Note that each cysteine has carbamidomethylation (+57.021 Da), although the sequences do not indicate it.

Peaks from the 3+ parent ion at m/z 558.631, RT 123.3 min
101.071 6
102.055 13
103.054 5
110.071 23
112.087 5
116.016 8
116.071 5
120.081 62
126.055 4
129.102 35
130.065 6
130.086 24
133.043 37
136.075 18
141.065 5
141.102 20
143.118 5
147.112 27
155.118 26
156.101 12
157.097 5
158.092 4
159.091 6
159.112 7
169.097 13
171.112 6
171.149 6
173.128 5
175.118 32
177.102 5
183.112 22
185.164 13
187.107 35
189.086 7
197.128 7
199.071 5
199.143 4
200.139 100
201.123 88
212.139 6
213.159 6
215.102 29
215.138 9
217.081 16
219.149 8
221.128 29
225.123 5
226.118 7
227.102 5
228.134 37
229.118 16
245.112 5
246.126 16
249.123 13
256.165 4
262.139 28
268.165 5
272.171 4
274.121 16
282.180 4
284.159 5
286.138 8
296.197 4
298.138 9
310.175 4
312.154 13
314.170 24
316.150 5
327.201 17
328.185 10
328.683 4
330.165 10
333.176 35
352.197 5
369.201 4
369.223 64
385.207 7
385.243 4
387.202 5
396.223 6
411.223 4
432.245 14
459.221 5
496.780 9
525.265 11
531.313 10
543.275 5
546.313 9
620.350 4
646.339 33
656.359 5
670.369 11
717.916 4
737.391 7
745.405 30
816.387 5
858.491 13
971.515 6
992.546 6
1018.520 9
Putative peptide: NIVSELCLVDVVADK
Est. probability: 0.99
Close rivals: none
Modified residues: only the fixed ones
Backbone bonds with an ion: 12 of 14
Taxon: Brugia malayi
Precursor neutral mass: 1672.871 Da
Fragment assignments:
mz,ion
102.055,immonium E
129.102,y1-H2O
130.086,y1-NH3
133.043,immonium C(cam)
147.112,y1
200.139,a2
228.134,b2
245.112,y2-NH3
262.139,y2
286.138,int VAD
310.175,b3-NH3
312.154,int SEL-H2O
314.170,int VDV
316.150,y3-NH3
327.201,b3
328.185,int LVD
330.165,int SEL
333.176,y3
385.207,int DVVA
387.202,int LCL
396.223,b4-H2O
432.245,y4
525.265,b5-H2O
531.313,y5
543.275,b5
646.339,y6
656.359,b6
745.405,y7
816.387,b7
858.491,y8
1018.520,y9

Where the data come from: Origin (species): Brugia malayi. Recorded for this sample: material: microfilariae; time: microfilariae; treatment: PNGase F deglycosylation in 18O water; extract: total tryptic peptides (no enrichment). Proteins were digested with trypsin. Recorded with HCD fragmentation (instrument: Q Exactive).